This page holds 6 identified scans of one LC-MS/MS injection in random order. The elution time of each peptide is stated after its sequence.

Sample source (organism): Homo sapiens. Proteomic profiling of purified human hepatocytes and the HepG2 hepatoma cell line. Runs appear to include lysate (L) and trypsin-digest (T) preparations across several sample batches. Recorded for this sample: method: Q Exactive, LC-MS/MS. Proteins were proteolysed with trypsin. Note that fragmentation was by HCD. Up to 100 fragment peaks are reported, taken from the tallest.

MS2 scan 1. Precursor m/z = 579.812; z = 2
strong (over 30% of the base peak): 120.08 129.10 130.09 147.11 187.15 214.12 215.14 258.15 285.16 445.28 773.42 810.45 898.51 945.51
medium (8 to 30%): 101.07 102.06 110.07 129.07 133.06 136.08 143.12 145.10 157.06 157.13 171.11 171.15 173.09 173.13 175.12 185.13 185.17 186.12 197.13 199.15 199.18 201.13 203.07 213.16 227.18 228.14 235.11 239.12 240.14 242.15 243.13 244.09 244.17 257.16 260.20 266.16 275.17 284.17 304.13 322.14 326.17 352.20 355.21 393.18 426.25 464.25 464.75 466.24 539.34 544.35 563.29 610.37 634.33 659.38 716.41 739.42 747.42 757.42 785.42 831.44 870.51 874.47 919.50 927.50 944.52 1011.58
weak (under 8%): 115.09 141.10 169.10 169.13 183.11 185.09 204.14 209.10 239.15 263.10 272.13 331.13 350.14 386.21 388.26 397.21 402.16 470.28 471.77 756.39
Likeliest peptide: (carb)-GIATNDVGIQK
Confidence: high
Not ruled out: none
Peak assignments:
- 101.07: imm(Q)
- 129.10: y1-H2O
- 130.09: y1-NH3
- 147.11: y1
- 186.12: a2
- 214.12: b2
- 257.16: a3
- 258.15: y2-NH3
- 272.13: internal-DVG
- 275.17: y2
- 285.16: b3
- 331.13: internal-TND
- 386.21: b4
- 388.26: y3
- 402.16: internal-ATND
- 445.28: y4
- 464.25: y9-H2O(2+)
- 464.75: y9-NH3(2+)
- 544.35: y5
- 659.38: y6
- 756.39: y7-NH3
- 773.42: y7
- 874.47: y8
- 927.50: y9-H2O
- 945.51: y9
RT: 75.0 min

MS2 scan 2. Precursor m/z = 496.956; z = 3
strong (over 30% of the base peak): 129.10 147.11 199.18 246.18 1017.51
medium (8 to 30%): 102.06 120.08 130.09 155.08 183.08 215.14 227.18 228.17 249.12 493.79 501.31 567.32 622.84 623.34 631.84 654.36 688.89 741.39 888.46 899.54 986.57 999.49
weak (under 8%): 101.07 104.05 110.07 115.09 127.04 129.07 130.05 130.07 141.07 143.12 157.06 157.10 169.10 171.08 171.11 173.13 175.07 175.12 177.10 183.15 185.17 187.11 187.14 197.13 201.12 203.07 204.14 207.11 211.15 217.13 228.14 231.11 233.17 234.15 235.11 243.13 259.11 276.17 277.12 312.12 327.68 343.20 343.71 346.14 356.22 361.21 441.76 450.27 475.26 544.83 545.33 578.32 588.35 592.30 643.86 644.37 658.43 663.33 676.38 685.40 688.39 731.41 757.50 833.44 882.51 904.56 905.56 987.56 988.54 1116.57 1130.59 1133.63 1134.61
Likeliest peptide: LIEFSPLRATDVK
Confidence: high
Not ruled out: none
Peak assignments:
- 102.06: imm(E)
- 120.08: imm(F)
- 129.10: y1-H2O
- 130.09: y1-NH3
- 147.11: y1
- 183.15: internal-PL-CO
- 199.18: a2
- 207.11: internal-FS-CO
- 211.15: internal-PL
- 215.14: internal-IE-CO
- 227.18: b2
- 228.17: y2-H2O
- 235.11: internal-FS
- 243.13: internal-IE
- 246.18: y2
- 249.12: internal-EF-CO
- 259.11: internal-EF-H2O
- 277.12: internal-EF
- 343.20: y3-H2O
- 356.22: b3
- 361.21: y3
- 441.76: y8-NH3(2+)
- 450.27: y8(2+)
- 493.79: y9(2+)
- 567.32: y10(2+)
- 622.84: y11-H2O(2+)
- 623.34: y11-H2O(2+) 13C
- 631.84: y11(2+)
- 654.36: internal-PLRATD
- 688.39: y12(2+)
- 688.89: y12(2+) 13C
- 882.51: y8-NH3
- 899.54: y8
- 986.57: y9
- 1133.63: y10
RT: 112.0 min

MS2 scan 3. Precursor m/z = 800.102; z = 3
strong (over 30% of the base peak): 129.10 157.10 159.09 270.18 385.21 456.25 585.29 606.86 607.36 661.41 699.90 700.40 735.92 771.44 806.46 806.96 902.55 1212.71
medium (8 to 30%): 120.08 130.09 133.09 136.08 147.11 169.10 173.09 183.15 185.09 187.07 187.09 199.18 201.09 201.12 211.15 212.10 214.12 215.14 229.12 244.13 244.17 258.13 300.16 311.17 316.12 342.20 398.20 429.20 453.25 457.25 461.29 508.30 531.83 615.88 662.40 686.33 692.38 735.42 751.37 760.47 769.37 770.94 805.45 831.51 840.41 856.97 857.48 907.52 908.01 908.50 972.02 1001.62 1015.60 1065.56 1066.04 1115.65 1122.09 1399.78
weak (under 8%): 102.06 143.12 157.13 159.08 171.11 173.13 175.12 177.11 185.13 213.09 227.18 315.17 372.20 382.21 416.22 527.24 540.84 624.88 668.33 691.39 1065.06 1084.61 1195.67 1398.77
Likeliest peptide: (carb)-LIDAETTAAAWPNVAAVSITGRK
Confidence: high
Not ruled out: none
Peak assignments:
- 102.06: imm(E)
- 129.10: a1
- 130.09: y1-NH3
- 143.12: internal-VA-CO
- 147.11: y1
- 157.10: b1
- 159.08: internal-TG
- 159.09: imm(W)
- 171.11: internal-VA
- 173.09: internal-TA
- 173.13: internal-SI-CO
- 187.07: internal-DA
- 201.09: internal-AE
- 201.12: internal-SI
- 212.10: internal-PN
- 214.12: internal-NV
- 215.14: internal-IT
- 229.12: internal-ID
- 244.13: internal-TAA
- 258.13: internal-AW
- 270.18: b2
- 300.16: internal-IDA
- 311.17: internal-PNV
- 315.17: internal-TAAA
- 316.12: internal-DAE
- 382.21: internal-PNVA
- 385.21: b3
- 429.20: internal-IDAE
- 453.25: internal-PNVAA
- 456.25: b4
- 461.29: y4
- 585.29: b5
- 606.86: y12(2+)
- 607.36: y12(2+) 13C
- 661.41: y6
- 668.33: b6-H2O
- 686.33: b6
- 691.39: y13-NH3(2+)
- 699.90: y13(2+)
- 700.40: y13(2+) 13C
- 735.42: y14(2+)
- 735.92: y14(2+) 13C
- 760.47: y7
- 769.37: b7-H2O
- 770.94: y15(2+)
- 771.44: y15(2+) 13C
- 806.46: y16(2+)
- 806.96: y16(2+) 13C
- 831.51: y8
- 840.41: b8-H2O
- 856.97: y17(2+)
- 857.48: y17(2+) 13C
- 902.55: y9
- 907.52: y18(2+)
- 908.01: y18(2+) 13C
- 972.02: y19(2+)
- 1001.62: y10
- 1065.06: y21(2+)
- 1115.65: y11
- 1195.67: y12-NH3
- 1212.71: y12
RT: 207.8 min

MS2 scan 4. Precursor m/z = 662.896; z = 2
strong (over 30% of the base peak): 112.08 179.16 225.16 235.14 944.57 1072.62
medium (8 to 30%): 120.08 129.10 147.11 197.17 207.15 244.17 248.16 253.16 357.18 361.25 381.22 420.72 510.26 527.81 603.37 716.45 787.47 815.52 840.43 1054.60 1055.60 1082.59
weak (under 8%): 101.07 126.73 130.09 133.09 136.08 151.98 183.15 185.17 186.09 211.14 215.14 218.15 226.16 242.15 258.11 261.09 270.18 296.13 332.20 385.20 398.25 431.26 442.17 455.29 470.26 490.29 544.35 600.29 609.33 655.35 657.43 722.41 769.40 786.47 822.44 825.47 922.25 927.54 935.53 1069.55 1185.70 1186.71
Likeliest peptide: (ac)-PIQEVIIELTK
Confidence: high
Not ruled out: none
Peak assignments:
- 101.07: imm(Q)
- 112.08: a1
- 129.10: y1-H2O
- 130.09: y1-NH3
- 147.11: y1
- 215.14: internal-LT
- 225.16: a2
- 235.14: b2-H2O
- 242.15: internal-IQ
- 248.16: y2
- 253.16: b2
- 258.11: internal-QE
- 357.18: internal-QEV
- 361.25: y3
- 381.22: b3
- 470.26: internal-IQEV
- 490.29: y4
- 510.26: b4
- 527.81: y9-H2O(2+)
- 603.37: y5
- 609.33: b5
- 716.45: y6
- 722.41: b6
- 815.52: y7
- 927.54: y8-NH3
- 944.57: y8
- 1054.60: y9-H2O
- 1055.60: y9-NH3
- 1072.62: y9
- 1185.70: y10
- 1186.71: y10 13C
RT: 203.1 min

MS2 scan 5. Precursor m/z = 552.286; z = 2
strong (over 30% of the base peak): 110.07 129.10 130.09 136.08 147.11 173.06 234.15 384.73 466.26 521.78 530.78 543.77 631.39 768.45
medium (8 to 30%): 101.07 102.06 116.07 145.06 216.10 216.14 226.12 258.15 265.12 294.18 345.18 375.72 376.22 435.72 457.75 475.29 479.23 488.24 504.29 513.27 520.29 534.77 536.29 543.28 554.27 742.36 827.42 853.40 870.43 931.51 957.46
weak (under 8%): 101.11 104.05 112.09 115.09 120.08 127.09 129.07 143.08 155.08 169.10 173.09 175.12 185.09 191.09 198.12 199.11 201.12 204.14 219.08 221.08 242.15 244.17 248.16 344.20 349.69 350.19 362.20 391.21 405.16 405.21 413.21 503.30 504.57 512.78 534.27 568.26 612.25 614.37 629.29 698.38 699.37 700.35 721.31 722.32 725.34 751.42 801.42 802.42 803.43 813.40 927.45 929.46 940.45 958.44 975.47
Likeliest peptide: (carb)-EYHRLQSK
Confidence: high
Not ruled out: none
Peak assignments:
- 101.07: imm(Q)
- 101.11: imm(K)
- 102.06: imm(E)
- 110.07: imm(H)
- 112.09: imm(R-NH3)
- 129.10: y1-H2O
- 130.09: y1-NH3
- 136.08: imm(Y)
- 145.06: a1
- 147.11: y1
- 173.06: b1
- 216.10: internal-QS
- 216.14: y2-H2O
- 234.15: y2
- 242.15: internal-LQ
- 344.20: y3-H2O
- 345.18: y3-NH3
- 362.20: y3
- 375.72: y6-H2O(2+)
- 376.22: y6-NH3(2+)
- 384.73: y6(2+)
- 435.72: b6(2+)
- 457.75: y7-NH3(2+)
- 466.26: y7(2+)
- 475.29: y4
- 479.23: b7(2+)
- 543.28: precursor-H2O(2+)
- 543.77: precursor-NH3(2+)
- 612.25: b4-NH3
- 614.37: y5-NH3
- 629.29: b4
- 631.39: y5
- 725.34: b5-NH3
- 742.36: b5
- 751.42: y6-NH3
- 768.45: y6
- 853.40: b6-NH3
- 870.43: b6
- 929.46: a7
- 931.51: y7
- 957.46: b7
RT: 21.7 min

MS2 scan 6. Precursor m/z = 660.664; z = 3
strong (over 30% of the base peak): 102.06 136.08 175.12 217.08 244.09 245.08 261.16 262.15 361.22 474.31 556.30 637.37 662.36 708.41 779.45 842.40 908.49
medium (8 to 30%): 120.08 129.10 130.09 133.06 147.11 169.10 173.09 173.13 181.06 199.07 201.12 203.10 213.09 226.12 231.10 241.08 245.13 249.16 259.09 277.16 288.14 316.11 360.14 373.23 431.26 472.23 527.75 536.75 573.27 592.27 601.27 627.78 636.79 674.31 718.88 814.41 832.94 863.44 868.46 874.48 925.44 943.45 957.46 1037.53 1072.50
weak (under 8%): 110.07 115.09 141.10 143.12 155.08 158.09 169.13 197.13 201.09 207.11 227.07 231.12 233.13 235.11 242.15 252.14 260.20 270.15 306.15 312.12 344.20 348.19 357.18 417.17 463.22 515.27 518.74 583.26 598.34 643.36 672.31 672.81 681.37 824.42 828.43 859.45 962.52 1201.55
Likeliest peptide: DEATRTPATEEAAYLVSR
Confidence: high
Not ruled out: none
Peak assignments:
- 102.06: imm(E)
- 136.08: imm(Y)
- 141.10: internal-PA-CO
- 155.08: internal-AT-H2O
- 158.09: y1-NH3
- 169.10: internal-PA
- 173.09: internal-AT
- 175.12: y1
- 201.09: internal-EA
- 203.10: internal-TE-CO
- 207.11: internal-AY-CO
- 213.09: internal-TE-H2O
- 217.08: a2
- 227.07: b2-H2O
- 231.10: internal-TE
- 235.11: internal-AY
- 241.08: internal-EE-H2O
- 245.08: b2
- 245.13: y2-NH3
- 249.16: internal-YL-CO
- 252.14: internal-TPA-H2O
- 259.09: internal-EE
- 262.15: y2
- 270.15: internal-TPA
- 277.16: internal-YL
- 306.15: internal-AAY
- 316.11: b3
- 344.20: y3-NH3
- 348.19: internal-AYL
- 360.14: internal-TEE
- 361.22: y3
- 463.22: b9-H2O(2+)
- 472.23: b9(2+)
- 474.31: y4
- 527.75: b10-H2O(2+)
- 536.75: b10(2+)
- 573.27: b5
- 592.27: b11-H2O(2+)
- 601.27: b11(2+)
- 627.78: b12-H2O(2+)
- 636.79: b12(2+)
- 637.37: y5
- 672.31: b13(2+)
- 672.81: b13(2+) 13C
- 674.31: b6
- 708.41: y6
- 779.45: y7
- 814.41: a8
- 832.94: y15(2+)
- 842.40: b8
- 859.45: y16-H2O(2+)
- 868.46: y16(2+)
- 908.49: y8
- 925.44: b9-H2O
- 943.45: b9
- 1037.53: y9
- 1072.50: b10
- 1201.55: b11
RT: 94.4 min